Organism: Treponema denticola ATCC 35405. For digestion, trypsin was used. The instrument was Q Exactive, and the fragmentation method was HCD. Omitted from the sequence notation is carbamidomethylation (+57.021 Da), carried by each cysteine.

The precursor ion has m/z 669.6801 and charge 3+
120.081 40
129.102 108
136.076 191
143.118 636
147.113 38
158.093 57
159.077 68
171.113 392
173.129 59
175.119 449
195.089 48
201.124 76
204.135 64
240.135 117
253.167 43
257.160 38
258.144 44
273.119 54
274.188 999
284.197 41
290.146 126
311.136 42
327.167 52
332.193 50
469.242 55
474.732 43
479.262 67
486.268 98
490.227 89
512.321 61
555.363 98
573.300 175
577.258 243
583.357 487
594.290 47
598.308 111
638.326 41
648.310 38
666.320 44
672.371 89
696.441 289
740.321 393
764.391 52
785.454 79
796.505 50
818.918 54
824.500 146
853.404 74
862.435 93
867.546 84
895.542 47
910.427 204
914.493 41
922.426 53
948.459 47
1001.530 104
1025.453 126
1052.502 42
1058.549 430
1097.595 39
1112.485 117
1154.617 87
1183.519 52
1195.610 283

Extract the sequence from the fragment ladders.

Converting the precursor at m/z 669.6801 (3+) to neutral mass gives 2006.018 Da.

y ladder (C-terminus first), start = water + proton (19.018):
y1 175.119: +156.101 = R
y2 290.146: +115.027 = D
y4 490.227: +200.081 = a mass that would fit A + E
y5 577.258: +87.031 = S
y6 740.321: +163.063 = Y
y7 853.404: +113.083 = L/I
y8 910.427: +57.023 = G
y9 1025.453: +115.026 = maybe D
y10 1112.485: +87.032 = S
y11 1183.519: +71.034 = A
Difference between MH+ and the last y ion: 823.51 = a stretch that the mass alone does not identify

b series (read from the N-terminus; start 1.007, a proton):
b? 512.321: +511.314 = a stretch that the mass alone does not identify
b? 583.357: +71.036 = A
b? 696.441: +113.084 = L/I
b? 824.500: +128.059 = Q
b? 895.542: +71.042 = A
b? 1097.595: +202.053 = a mass that would fit D + S
b? 1154.617: +57.022 = G

Result: <511.314>ALQAS<115.026>GLYS<200.081>DR, incomplete where a mass is shown. L stands for leucine or isoleucine, which have the same mass.

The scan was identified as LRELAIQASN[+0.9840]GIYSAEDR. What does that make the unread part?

LREL weighs 511.312, for the gap of 511.314.
N[+0.9840] weighs 115.027, for the gap of 115.026.
AE weighs 200.080, for the gap of 200.081.
The whole peptide comes to 2006.007 Da, against 2006.018 measured.

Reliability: 99%
Peak annotations:
175.119,y1
290.146,y2
490.227,y4
577.258,y5
740.321,y6
853.404,y7
910.427,y8
1025.453,y9
1112.485,y10
1183.519,y11
512.321,b4
583.357,b5
696.441,b6
824.500,b7
895.542,b8
1097.595,b10
1154.617,b11
158.093,y1-NH3
273.119,y2-NH3
253.167,b2-NH3
555.363,a5
796.505,a7
867.546,a8
136.076,imm. Y